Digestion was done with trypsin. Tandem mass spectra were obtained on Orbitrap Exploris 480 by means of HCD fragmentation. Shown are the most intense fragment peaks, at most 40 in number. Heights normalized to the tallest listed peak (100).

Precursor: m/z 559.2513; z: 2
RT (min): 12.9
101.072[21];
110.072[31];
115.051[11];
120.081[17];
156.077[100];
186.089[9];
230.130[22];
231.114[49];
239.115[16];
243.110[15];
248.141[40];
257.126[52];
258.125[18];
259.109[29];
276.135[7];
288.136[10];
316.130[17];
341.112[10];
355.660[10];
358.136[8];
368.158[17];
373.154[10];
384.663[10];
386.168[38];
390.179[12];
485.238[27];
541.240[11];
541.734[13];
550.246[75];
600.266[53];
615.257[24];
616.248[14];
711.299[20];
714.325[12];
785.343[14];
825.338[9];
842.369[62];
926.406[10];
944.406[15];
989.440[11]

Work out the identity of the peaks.
| m/z | ion |
|---|---|
| 156.077 | y1 |
| 257.126 | y2 |
| 386.168 | y3 |
| 485.238 | y4 |
| 600.266 | y5 |
| 785.343 | y7 |
| 842.369 | y8 |
| 989.440 | y9 |
| 276.135 | b2 |
| 390.179 | b4 |
| 239.115 | y2-H2O |
| 368.158 | y3-H2O |
| 711.299 | y6-NH3 |
| 355.660 | y6-H2O^2 |
| 384.663 | y7-NH3^2 |
| 825.338 | y8-NH3 |
| 258.125 | b2-H2O |
| 259.109 | b2-NH3 |
| 316.130 | b3-NH3 |
| 373.154 | b4-NH3 |
| 615.257 | b6-H2O |
| 714.325 | b7-H2O |
| 101.072 | a1 |
| 248.141 | a2 |
| 550.246 | precursor-H2O^2 |
| 115.051 | int. GG |
| 186.089 | int. GQ |
| 243.110 | int. GGQ |
| 358.136 | int. GGQD |
| 110.072 | immonium H |
| 120.081 | immonium F |

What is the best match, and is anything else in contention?
QFGGQDVETH
Assignment confidence: confident

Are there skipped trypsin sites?
There are none.

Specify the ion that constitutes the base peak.
The peak at m/z 156.077 comes from y1, that is, the last residue (H), charge 1+.

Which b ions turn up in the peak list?
b2 and b4.

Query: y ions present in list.
y1, y2, y3, y4, y5, y7, y8 and y9.